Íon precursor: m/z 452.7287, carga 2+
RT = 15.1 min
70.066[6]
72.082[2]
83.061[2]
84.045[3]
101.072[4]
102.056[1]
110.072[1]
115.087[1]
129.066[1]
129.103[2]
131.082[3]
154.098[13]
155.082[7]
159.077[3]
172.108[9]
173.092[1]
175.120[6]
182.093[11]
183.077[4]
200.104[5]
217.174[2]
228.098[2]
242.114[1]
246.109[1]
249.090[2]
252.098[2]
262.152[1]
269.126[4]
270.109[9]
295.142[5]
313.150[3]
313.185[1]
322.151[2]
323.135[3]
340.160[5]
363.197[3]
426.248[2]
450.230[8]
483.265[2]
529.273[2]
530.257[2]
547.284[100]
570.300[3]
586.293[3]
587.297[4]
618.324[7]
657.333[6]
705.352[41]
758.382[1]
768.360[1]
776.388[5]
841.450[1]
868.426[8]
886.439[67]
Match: QASAPSTSR
Estimated probability: 99%
Mods: none
Calculated mass: 903.4410 Da
Precursor error: +2.0 ppm
Bond coverage: 8 of 8
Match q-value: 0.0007
From protein: Pre-mRNA-splicing regulator WTAP (WTAP, Q15007)
Position in protein: 245-253
Neutral mass: 903.443 Da
Assignments: 70.066: immonium P, 84.045: immonium Q-NH3, 101.072: a1, 131.082: internal AS-CO, 159.077: internal AS, 172.108: a2, 175.120: y1, 182.093: b2-H2O, 183.077: b2-NH3, 200.104: b2, 262.152: y2, 269.126: b3-H2O, 270.109: b3-NH3, 340.160: b4-H2O, 363.197: y3, 450.230: y4, 529.273: y5-H2O, 530.257: y5-NH3, 547.284: y5, 618.324: y6, 705.352: y7, 758.382: y8-H2O, 776.388: y8

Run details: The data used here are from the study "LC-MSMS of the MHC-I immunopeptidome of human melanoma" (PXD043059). Organism(s): Homo sapiens. Experimental condition: extract: MHC class I immunoprecipitated peptides. Prep note: protease digestion skipped. Instrument | orbitrap.